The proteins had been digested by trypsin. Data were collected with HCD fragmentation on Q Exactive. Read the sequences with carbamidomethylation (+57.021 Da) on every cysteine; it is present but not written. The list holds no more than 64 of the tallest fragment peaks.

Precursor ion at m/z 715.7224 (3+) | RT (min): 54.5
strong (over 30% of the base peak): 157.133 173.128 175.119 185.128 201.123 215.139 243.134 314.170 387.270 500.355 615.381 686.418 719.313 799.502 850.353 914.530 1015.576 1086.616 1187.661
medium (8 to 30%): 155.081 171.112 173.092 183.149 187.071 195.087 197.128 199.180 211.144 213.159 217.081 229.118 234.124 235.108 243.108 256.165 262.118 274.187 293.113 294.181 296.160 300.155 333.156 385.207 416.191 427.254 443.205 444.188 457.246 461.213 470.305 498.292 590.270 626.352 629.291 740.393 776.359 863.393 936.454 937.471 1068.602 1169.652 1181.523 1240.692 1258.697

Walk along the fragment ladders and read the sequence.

For the precursor at m/z 715.7224 in charge state 3+, the neutral mass is 2144.145 Da.

Take water plus a proton (19.018) as the start and read the y series from the C-terminus:
y1 175.119: +156.101 = R
y2 274.187: +99.068 = V
y3 387.270: +113.083 = L/I
y4 500.355: +113.085 = L/I
y5 615.381: +115.026 = D
y6 686.418: +71.037 = A
y7 799.502: +113.084 = L/I
y8 914.530: +115.028 = D
y9 1015.576: +101.046 = T
y10 1086.616: +71.040 = A
y11 1187.661: +101.045 = T
y12 1258.697: +71.036 = A
Subtracting the last y ion from MH+: 886.46 = a gap (residues unknown)

b ladder as read from the N-terminus, with a proton (1.007) as the base:
b2 185.128: +184.121 = possibly A + L/I (order not shown)
b3 314.170: +129.042 = E
b4 427.254: +113.084 = L/I
b5 498.292: +71.038 = A
b? 626.352: +128.060 = possibly Q, or A + G (order not shown)
b? 740.393: +114.041 = N

Given the precursor mass, the b ion at 740.393 and the y ion at 1258.697 break bonds that are 147.07 apart: F

So far the sequence reads (184.121 Da)ELA(128.060 Da)NFATATDLADLLVR, with masses in place of the unread parts. L stands for leucine or isoleucine, which have the same mass.

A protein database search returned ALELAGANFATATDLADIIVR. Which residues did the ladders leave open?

184.121: AL, 184.121 by calculation
128.060: GA, 128.059 by calculation
Peptide mass: 2144.148 Da (calculated).

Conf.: 99%
Peak assignments:
AT-H2O internal	155.081
a2+	157.133
AT internal	173.092
y1+	175.119
b2+	185.128
AD internal	187.071
DL-CO internal	201.123
IV internal	213.159
LE-CO internal	215.139
TD internal	217.081
DL internal	229.118
NF-CO internal	234.124
GAN internal	243.108
LE internal	243.134
NF internal	262.118
y2+	274.187
b3-H2O+	296.160
DLA internal	300.155
b3+	314.170
ANF internal	333.156
y3+	387.270
b4+	427.254
b5+	498.292
y4+	500.355
y5+	615.381
b7+	626.352
y6+	686.418
b8+	740.393
y7+	799.502
y8+	914.530
y9+	1015.576
y10-H2O+	1068.602
y10+	1086.616
y11-H2O+	1169.652
y11+	1187.661
y12-H2O+	1240.692
y12+	1258.697